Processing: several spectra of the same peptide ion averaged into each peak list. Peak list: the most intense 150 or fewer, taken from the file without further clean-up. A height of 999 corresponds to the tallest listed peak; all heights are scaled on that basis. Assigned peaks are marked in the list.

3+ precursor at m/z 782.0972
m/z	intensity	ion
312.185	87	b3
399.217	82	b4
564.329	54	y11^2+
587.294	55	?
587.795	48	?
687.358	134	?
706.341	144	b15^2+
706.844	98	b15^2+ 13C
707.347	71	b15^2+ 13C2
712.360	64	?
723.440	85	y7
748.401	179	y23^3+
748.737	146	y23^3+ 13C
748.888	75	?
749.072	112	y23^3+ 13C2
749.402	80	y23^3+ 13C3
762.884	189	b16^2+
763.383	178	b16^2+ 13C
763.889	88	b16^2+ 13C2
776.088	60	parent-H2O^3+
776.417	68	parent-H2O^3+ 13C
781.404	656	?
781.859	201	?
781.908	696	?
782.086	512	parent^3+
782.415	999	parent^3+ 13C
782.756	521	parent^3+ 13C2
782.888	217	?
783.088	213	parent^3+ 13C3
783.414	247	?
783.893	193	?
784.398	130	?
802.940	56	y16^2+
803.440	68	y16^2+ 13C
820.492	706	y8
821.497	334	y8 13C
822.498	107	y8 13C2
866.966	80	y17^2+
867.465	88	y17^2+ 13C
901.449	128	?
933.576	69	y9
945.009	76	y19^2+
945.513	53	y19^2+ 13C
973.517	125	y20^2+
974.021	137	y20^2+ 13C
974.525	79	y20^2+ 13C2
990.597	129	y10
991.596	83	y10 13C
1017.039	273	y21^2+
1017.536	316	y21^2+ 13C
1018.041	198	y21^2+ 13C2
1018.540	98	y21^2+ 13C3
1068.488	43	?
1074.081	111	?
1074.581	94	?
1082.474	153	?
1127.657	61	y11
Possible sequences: {"TPISGGVQSATFAHGLPPPALAVR": "probable"}
PTMs: none
Formula: C106H170N30O30
Explained intensity: 69%
Order not fixed by the main ion series: P2-I3, G6-V7, S9-A13, P18-R24

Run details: The sample comes from Zea mays. Acquired with CID fragmentation.